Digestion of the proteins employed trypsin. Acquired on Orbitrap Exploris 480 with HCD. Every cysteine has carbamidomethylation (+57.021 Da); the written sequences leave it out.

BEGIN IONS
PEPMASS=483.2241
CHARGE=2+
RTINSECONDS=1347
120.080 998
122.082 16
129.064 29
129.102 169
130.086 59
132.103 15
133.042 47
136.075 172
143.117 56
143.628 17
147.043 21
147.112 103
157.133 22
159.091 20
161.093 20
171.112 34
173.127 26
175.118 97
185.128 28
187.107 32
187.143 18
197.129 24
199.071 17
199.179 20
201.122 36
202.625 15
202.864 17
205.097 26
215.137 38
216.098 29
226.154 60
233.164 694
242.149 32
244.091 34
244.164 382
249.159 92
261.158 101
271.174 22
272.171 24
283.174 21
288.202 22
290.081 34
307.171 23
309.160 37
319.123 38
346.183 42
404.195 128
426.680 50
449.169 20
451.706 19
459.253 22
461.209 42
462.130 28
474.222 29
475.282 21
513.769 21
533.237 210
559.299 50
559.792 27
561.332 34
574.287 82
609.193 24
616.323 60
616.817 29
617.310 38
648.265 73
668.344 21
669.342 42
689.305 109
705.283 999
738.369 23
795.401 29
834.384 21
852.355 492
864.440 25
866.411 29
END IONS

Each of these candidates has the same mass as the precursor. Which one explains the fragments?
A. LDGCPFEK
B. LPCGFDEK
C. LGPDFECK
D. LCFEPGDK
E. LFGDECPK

E. Count the b and y ions that match: 3 for A, 3 for B, 4 for C, 3 for D and 9 for E.

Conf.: 99%
Marked peaks: 147.112 = y1, 244.164 = y2, 404.195 = y3, 533.237 = y4, 648.265 = y5, 705.283 = y6, 852.355 = y7, 426.680 = y7^2, 261.158 = b2, 129.102 = y1-18, 130.086 = y1-17, 226.154 = y2-18, 233.164 = a2, 474.222 = parent-18^2, 205.097 = FG internal, 290.081 = EC internal, 462.130 = GDEC internal, 120.080 = F immonium, 133.042 = C(cam) immonium